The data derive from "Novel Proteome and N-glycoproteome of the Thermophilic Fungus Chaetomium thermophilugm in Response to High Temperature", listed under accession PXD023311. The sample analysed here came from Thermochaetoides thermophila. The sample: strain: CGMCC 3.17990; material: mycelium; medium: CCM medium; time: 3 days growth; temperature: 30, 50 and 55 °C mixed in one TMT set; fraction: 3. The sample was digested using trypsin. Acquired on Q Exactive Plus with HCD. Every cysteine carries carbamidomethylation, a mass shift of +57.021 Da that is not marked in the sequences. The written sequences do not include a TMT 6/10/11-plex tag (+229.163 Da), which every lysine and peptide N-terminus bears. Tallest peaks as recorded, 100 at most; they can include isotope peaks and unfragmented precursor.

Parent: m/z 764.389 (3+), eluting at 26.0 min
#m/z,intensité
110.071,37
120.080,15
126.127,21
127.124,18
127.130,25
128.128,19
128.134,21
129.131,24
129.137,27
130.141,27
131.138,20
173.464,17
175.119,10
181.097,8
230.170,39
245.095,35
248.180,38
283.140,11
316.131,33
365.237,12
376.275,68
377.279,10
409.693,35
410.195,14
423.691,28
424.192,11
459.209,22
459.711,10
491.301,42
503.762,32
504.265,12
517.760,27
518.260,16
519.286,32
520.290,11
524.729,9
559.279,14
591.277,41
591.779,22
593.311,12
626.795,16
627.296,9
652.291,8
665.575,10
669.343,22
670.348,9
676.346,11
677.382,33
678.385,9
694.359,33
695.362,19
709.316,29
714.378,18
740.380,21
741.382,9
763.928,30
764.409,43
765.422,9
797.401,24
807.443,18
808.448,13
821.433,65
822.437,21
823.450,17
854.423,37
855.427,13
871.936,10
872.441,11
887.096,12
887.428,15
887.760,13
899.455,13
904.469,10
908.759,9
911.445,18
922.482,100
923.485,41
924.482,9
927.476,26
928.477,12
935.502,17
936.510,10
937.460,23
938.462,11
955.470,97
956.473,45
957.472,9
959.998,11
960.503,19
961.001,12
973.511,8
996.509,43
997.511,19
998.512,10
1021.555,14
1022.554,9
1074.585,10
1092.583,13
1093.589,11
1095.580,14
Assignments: y1 +K 376.275; y2 +D 491.301; y3 +W 677.382; y5 +GS 821.433; y6 +T 922.482; y7 +V 1021.555; y8 +A 1092.583; b3 +YFE 669.343; b4 +A 740.380; b5 +G 797.401; b6 +G 854.423; b7 +T 955.470; y6-H2O 904.469; y8-H2O 1074.585; b7-H2O 937.460; a1 365.237; a7 927.476; internal PM[Oxidation]A 316.131; imm F 120.080; whole tag 230.170; tag reporter 126.127; tag reporter 127.124; tag reporter 127.130; tag reporter 128.128; tag reporter 128.134; tag reporter 129.131; tag reporter 129.137; tag reporter 130.141; tag reporter 131.138; y1 M+1 377.279; b3 M+1 670.348; y3 M+1 678.385; b4 M+1 741.382; y5 M+1 822.437; b6 M+1 855.427; y6 M+1 923.485; y6 M+2 924.482; a7 M+1 928.477; b7-H2O M+1 938.462; b7 M+1 956.473; b7 M+2 957.472; y7 M+1 1022.554; y8 M+1 1093.589
Best candidate: YFEAGGTPM[Oxidation]AVTGSWDK 90%
PTMs: oxidation on M9
Elemental formula: C98[13C]8H157N21[15N]2O31S
Calculated mass: 2290.1346 Da
Explained intensity: 52%
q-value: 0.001
Protein: mRNA export factor GLE2 (GLE2, G0SEA3)
Precursor neutral mass: 2290.145 Da
Residues whose order the peaks leave open: Y1-E3, P8-M9, G13-S14